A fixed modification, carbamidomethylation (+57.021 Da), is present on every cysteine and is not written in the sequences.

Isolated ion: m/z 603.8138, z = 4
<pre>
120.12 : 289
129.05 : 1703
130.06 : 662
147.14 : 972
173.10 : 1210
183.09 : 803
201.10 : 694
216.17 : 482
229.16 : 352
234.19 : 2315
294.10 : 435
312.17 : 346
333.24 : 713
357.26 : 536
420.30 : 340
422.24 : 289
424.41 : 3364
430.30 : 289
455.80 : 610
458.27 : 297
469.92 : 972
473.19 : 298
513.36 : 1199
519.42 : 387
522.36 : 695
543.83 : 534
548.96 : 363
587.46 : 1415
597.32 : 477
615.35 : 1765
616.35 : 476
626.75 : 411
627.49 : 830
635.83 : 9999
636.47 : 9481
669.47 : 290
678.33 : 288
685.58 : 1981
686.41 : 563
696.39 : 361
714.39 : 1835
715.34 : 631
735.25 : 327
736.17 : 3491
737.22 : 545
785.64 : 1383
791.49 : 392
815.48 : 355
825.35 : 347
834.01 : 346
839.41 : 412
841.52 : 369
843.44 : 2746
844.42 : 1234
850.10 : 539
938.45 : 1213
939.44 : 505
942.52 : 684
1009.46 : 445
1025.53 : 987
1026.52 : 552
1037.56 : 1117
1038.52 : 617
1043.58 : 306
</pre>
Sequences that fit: {"KLDEEVEVTVPSGDRYYVVSK": "99%"}
Formula: C107H170N26O37 | Calculated mass: 2411.2220 Da | Precursor mass error: +1.7 ppm | Bond coverage: 12 of 20 | Protein: Transcription elongation factor GreA (greA, A0ABU5LNF1) | Stretches of unproven order: K1-D3, G13-V18
Annotated peaks:
129.05: y1-H2O+
147.14: y1+
216.17: y2-H2O+
234.19: y2+
333.24: y3+
357.26: b3+
422.24: b7++
424.41: y11+++
522.36: b9++
543.83: y9++
587.46: y10++
597.32: b5-H2O+
615.35: b5+
616.35: b5+ M+1
635.83: y11++
685.58: y12++
696.39: b6-H2O+
714.39: b6+
715.34: b6+ M+1
736.17: y13++
785.64: y14++
815.48: a7+
843.44: b7+
844.42: b7+ M+1
850.10: y15++
942.52: b8+
1025.53: b9-H2O+
1043.58: b9+

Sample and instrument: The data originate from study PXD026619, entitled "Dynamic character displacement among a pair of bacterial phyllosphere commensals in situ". The study's record names Rhizobium sp. Leaf68 and Sphingomonas sp. Leaf257. Protease for the digest: trypsin. Instrument used: Orbitrap Fusion. Fragmentation used: HCD. MS2 resolution: low (0.5 m/z tolerance).